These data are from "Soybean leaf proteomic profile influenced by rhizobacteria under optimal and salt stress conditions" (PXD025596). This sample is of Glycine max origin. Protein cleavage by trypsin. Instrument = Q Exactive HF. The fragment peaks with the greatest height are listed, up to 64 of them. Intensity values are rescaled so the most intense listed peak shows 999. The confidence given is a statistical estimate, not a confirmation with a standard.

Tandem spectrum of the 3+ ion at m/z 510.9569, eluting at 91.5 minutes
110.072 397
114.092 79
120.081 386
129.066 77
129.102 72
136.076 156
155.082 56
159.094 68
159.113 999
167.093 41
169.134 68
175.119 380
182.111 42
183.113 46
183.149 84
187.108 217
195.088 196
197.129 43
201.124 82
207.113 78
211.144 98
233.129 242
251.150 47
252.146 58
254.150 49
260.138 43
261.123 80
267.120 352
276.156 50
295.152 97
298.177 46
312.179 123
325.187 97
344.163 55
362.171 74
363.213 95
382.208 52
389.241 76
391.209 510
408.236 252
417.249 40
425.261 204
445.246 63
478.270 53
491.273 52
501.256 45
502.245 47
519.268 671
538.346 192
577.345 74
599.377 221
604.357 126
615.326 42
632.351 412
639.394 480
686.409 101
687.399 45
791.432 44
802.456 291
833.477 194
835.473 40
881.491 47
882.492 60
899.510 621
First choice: HGPVQLPYTLLHR
Certainty: 99%
Next best: -
Modifications: none; Precursor mass error: +1.4 ppm; Matched intensity: 64%; Backbone bonds with an ion: 10 of 12; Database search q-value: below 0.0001; Protein match: Lipoxygenase (VLXC, A0A0R0IYE6); Precursor neutral mass: 1529.849 Da; Order not fixed by the main ion series: H1-G2, P3-V4
Peak identities:
110.072 397 imm(H)
114.092 79 ?
120.081 386 ?
129.066 77 ?
129.102 72 ?
136.076 156 imm(Y)
155.082 56 internal GP
159.094 68 ?
159.113 999 ?
167.093 41 a2
169.134 68 internal PV-CO
175.119 380 y1
182.111 42 ?
183.113 46 ?
183.149 84 internal LP-CO
187.108 217 ?
195.088 196 b2
197.129 43 internal PV
201.124 82 ?
207.113 78 ?
211.144 98 internal LP
233.129 242 internal PY-CO
251.150 47 internal LH
252.146 58 ?
254.150 49 internal GPV
260.138 43 b5++
261.123 80 internal PY
267.120 352 ?
276.156 50 ?
295.152 97 y2-NH3
298.177 46 ?
312.179 123 y2
325.187 97 internal PVQ
344.163 55 internal PYT-H2O
362.171 74 internal PYT
363.213 95 a4
382.208 52 internal GPVQ
389.241 76 ?
391.209 510 b4
408.236 252 y3-NH3
417.249 40 ?
425.261 204 y3
445.246 63 ?
478.270 53 ?
491.273 52 a5
501.256 45 b5-H2O
502.245 47 b5-NH3
519.268 671 b5
538.346 192 y4
577.345 74 ?
599.377 221 ?
604.357 126 a6
615.326 42 b6-NH3
632.351 412 b6
639.394 480 y5
686.409 101 ?
687.399 45 ?
791.432 44 ?
802.456 291 y6
833.477 194 ?
835.473 40 ?
881.491 47 ?
882.492 60 y7-NH3
899.510 621 y7